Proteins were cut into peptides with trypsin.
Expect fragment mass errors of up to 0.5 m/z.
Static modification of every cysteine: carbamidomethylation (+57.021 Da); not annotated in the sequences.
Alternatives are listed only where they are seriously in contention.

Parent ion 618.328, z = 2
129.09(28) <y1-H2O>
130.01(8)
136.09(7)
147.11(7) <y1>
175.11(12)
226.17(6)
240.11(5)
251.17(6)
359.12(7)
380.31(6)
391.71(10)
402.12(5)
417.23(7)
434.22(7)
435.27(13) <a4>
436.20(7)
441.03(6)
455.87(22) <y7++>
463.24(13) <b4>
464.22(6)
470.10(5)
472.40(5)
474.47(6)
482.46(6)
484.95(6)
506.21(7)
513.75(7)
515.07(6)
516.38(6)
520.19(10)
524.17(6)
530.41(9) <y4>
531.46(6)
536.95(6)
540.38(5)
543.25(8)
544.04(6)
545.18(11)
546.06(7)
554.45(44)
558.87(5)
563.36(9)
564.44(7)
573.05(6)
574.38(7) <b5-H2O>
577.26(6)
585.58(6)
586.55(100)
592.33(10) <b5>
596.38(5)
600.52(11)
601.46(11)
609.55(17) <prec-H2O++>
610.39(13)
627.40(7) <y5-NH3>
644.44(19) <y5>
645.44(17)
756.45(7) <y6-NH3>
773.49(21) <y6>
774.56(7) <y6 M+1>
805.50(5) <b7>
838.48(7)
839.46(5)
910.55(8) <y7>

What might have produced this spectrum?
[Gln->pyro-Glu]-QLTHENVQRK (99%)